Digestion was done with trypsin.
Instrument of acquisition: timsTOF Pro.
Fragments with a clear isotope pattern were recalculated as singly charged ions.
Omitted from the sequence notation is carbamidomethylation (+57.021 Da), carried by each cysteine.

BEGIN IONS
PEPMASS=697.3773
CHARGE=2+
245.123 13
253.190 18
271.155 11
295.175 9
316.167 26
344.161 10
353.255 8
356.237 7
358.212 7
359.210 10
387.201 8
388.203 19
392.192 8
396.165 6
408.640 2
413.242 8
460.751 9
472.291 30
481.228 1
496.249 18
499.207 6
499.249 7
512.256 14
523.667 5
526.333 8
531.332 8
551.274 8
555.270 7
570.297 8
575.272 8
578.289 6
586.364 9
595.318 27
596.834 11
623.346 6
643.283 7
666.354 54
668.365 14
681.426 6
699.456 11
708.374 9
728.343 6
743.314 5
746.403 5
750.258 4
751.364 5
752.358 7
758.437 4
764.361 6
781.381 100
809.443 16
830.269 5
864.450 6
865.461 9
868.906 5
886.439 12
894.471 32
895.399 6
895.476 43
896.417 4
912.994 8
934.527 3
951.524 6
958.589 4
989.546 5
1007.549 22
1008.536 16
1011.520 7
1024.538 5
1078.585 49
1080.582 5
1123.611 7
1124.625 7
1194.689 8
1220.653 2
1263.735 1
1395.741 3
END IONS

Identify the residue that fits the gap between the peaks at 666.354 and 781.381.
The difference is 115.027, which corresponds to aspartate (D), residue mass 115.027.

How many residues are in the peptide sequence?
13 residues.

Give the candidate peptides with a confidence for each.
MALALLDAVSSFR, probability 99%

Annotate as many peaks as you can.
496.249: y4, 595.318: y5, 666.354: y6, 781.381: y7, 894.471: y8, 1007.549: y9, 1078.585: y10, 316.167: b3, 387.201: b4, 392.192: y3-NH3, 578.289: y5-NH3, 764.361: y7-NH3, 989.546: y9-H2O, 623.346: y12-NH3 2+, 359.210: a4